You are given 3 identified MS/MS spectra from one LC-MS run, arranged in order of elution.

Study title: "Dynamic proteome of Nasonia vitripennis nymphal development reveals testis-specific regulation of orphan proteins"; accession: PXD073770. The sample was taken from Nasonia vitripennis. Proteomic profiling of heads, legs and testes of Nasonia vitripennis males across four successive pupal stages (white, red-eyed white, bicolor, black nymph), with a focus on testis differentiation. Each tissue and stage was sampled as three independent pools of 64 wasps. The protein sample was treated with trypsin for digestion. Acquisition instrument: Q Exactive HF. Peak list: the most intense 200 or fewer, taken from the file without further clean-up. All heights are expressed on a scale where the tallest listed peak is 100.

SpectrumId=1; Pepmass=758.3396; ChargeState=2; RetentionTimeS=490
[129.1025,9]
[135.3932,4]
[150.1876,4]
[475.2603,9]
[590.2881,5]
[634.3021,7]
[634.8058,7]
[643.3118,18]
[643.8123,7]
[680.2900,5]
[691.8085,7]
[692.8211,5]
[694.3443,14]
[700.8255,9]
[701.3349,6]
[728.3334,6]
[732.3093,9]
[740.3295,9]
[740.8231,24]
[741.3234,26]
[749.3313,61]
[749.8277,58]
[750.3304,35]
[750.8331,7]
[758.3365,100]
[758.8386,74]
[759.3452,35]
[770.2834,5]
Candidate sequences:
  DDMRHDRDSVNR | fairly high
Modified residues: none
Intensity explained: 77%
Backbone bonds with an ion: 5 of 11
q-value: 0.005
Measured neutral mass: 1514.665 Da
Residues whose order the peaks leave open: M3-D6, S9-R12
Assignments: 475.2603 [y4] | 590.2881 [y5] | 643.3118 [y10²⁺] | 700.8255 [y11²⁺] | 770.2834 [b6] | 634.3021 [y10-H2O²⁺] | 749.3313 [precursor-H2O²⁺] | 758.3365 [precursor²⁺] | 634.8058 [y10-H2O²⁺ M+1] | 643.8123 [y10²⁺ M+1] | 749.8277 [precursor-H2O²⁺ M+1] | 750.3304 [precursor-H2O²⁺ M+2] | 750.8331 [precursor-H2O²⁺ M+3] | 758.8386 [precursor²⁺ M+1] | 759.3452 [precursor²⁺ M+2]

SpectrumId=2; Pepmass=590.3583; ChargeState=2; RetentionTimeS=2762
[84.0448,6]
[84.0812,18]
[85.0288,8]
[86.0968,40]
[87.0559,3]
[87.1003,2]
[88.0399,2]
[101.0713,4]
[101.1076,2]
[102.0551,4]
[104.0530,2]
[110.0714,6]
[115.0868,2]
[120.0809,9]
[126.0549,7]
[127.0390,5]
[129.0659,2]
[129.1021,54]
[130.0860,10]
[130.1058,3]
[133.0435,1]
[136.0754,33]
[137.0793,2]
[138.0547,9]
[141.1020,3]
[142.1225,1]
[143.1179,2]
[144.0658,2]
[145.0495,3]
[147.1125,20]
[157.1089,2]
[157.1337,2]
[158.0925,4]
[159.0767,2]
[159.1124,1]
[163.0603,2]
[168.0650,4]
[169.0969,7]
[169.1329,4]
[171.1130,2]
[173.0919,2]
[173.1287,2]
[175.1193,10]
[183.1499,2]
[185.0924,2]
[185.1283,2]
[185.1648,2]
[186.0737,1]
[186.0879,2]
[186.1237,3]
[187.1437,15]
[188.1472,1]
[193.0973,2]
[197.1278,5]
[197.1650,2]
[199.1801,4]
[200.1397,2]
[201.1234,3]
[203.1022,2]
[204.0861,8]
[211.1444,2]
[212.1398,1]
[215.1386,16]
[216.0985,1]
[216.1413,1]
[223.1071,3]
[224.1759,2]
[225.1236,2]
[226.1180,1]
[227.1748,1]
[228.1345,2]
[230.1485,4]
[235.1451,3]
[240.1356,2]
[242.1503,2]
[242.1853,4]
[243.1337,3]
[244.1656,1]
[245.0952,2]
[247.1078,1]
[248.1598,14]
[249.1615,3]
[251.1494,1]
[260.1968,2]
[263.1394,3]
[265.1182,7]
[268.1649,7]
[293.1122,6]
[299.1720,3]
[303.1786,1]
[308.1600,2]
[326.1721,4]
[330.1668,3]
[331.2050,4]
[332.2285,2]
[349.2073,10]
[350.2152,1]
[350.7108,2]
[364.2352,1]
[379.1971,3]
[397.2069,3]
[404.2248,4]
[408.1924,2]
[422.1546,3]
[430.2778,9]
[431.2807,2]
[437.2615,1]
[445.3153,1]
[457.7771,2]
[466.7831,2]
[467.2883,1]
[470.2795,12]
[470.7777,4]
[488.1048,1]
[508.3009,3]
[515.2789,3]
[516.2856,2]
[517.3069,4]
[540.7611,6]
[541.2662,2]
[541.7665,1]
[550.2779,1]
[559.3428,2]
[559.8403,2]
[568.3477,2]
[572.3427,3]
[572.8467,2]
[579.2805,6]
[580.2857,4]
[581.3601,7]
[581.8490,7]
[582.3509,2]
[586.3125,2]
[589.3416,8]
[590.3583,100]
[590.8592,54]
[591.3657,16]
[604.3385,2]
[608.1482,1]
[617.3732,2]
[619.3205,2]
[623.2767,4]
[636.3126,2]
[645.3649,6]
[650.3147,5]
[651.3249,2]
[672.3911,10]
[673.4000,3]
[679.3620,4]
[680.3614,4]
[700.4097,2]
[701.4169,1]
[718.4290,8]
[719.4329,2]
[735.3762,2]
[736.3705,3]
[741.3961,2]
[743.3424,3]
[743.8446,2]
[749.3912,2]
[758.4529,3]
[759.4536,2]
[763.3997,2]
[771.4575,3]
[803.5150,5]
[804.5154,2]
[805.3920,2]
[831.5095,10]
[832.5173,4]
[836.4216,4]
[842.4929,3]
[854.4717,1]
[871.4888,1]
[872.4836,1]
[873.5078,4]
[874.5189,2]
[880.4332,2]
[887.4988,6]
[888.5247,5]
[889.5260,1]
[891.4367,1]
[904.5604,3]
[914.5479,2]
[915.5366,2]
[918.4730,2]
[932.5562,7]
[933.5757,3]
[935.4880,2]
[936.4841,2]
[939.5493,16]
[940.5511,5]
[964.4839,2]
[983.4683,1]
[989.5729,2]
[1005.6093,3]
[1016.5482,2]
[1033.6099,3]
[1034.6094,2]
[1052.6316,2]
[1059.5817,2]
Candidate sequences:
  RLIFSTITTK | fairly high
Modified residues: none
Intensity explained: 46%
Backbone bonds with an ion: 5 of 9
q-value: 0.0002
Measured neutral mass: 1178.702 Da
Residues whose order the peaks leave open: R1-S5
Assignments: 147.1125 [y1] | 248.1598 [y2] | 349.2073 [y3] | 617.3732 [b5] | 718.4290 [b6] | 831.5095 [b7] | 932.5562 [b8] | 466.7831 [b8²⁺] | 1033.6099 [b9] | 517.3069 [b9²⁺] | 129.1021 [y1-H2O] | 130.0860 [y1-NH3] | 230.1485 [y2-H2O] | 1005.6093 [y9-H2O] | 700.4097 [b6-H2O] | 350.7108 [b6-H2O²⁺] | 914.5479 [b8-H2O] | 915.5366 [b8-NH3] | 457.7771 [b8-H2O²⁺] | 508.3009 [b9-H2O²⁺] | 803.5150 [a7] | 904.5604 [a8] | 581.3601 [precursor-H2O²⁺] | 581.8490 [precursor-NH3²⁺] | 590.3583 [precursor²⁺] | 84.0812 [Imm-K-NH3] | 86.0968 [Imm-L/I] | 101.1076 [Imm-K] | 120.0809 [Imm-F] | 87.1003 [Imm-L/I M+1] | 130.1058 [y1-H2O M+1] | 249.1615 [y2 M+1] | 467.2883 [b8²⁺ M+1] | 582.3509 [precursor-NH3²⁺ M+1] | 590.8592 [precursor²⁺ M+1] | 591.3657 [precursor²⁺ M+2] | 701.4169 [b6-H2O M+1] | 719.4329 [b6 M+1] | 804.5154 [a7 M+1] | 832.5173 [b7 M+1] | 1034.6094 [b9 M+1]
Another precursor seems to contribute: KLPAVPESVLK [z=2] - 242.1853 [b2] | 260.1968 [y2] | 672.3911 [y6] | 771.4575 [y7] | 939.5493 [y9] | 1052.6316 [y10]

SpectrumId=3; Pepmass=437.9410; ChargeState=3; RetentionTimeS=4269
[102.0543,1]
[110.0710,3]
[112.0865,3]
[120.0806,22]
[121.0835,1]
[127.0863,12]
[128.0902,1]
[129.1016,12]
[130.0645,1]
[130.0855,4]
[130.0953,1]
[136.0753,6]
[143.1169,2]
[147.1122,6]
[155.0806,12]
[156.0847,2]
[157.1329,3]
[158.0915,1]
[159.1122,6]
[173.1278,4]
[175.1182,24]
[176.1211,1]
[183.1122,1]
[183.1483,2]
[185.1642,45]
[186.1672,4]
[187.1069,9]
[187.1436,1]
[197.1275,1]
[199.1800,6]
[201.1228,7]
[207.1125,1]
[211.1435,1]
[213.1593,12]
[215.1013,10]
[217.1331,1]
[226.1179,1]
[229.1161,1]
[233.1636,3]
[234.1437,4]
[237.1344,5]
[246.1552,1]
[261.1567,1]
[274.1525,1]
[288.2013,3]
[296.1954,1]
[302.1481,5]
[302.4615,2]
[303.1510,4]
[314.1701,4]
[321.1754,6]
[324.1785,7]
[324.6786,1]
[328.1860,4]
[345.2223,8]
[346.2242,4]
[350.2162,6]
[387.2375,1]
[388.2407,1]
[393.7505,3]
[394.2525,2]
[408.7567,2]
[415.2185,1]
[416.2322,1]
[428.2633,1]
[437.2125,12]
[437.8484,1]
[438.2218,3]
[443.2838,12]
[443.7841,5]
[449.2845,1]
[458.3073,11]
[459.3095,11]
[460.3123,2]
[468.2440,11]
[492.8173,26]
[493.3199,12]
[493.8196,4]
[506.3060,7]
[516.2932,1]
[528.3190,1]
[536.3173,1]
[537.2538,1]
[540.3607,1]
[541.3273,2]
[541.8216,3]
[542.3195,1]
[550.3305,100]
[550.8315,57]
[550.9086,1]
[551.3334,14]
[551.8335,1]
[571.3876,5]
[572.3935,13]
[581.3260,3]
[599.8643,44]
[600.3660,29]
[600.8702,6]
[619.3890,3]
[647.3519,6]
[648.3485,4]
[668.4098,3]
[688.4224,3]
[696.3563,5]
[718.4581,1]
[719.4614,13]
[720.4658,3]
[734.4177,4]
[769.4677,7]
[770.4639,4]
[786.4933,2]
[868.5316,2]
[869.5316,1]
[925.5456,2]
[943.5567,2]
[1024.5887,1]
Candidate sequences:
  IVDVVTQLLRR | high
Modified residues: none
Intensity explained: 60%
Backbone bonds with an ion: 6 of 10
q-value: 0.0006
Measured neutral mass: 1310.801 Da
Residues whose order the peaks leave open: T6-R10
Assignments: 175.1182 [y1] | 786.4933 [y6] | 393.7505 [y6²⁺] | 443.2838 [y7²⁺] | 492.8173 [y8²⁺] | 550.3305 [y9²⁺] | 599.8643 [y10²⁺] | 213.1593 [b2] | 328.1860 [b3] | 158.0915 [y1-NH3] | 540.3607 [y4-NH3] | 769.4677 [y6-NH3] | 868.5316 [y7-NH3] | 541.3273 [y9-H2O²⁺] | 541.8216 [y9-NH3²⁺] | 185.1642 [a2] | 173.1278 [int VT-CO] | 183.1122 [int VT-H2O] | 187.1069 [int VD-CO] | 201.1228 [int VT] | 215.1013 [int VD] | 314.1701 [int VDV] | 415.2185 [int DVVT] | 112.0865 [Imm-R-NH3] | 176.1211 [y1 M+1] | 186.1672 [a2 M+1] | 394.2525 [y6²⁺ M+1] | 443.7841 [y7²⁺ M+1] | 493.3199 [y8²⁺ M+1] | 493.8196 [y8²⁺ M+2] | 542.3195 [y9-NH3²⁺ M+1] | 550.8315 [y9²⁺ M+1] | 551.3334 [y9²⁺ M+2] | 551.8335 [y9²⁺ M+3] | 600.3660 [y10²⁺ M+1] | 600.8702 [y10²⁺ M+2] | 770.4639 [y6-NH3 M+1] | 869.5316 [y7-NH3 M+1]
Another precursor seems to contribute: VHLVGIDIFSSK [z=3] - 147.1122 [y1] | 234.1437 [y2] | 237.1344 [b2] | 321.1754 [y3] | 350.2162 [b3] | 449.2845 [b4] | 468.2440 [y4] | 506.3060 [b5] | 581.3260 [y5] | 619.3890 [b6] | 696.3563 [y6] | 734.4177 [b7]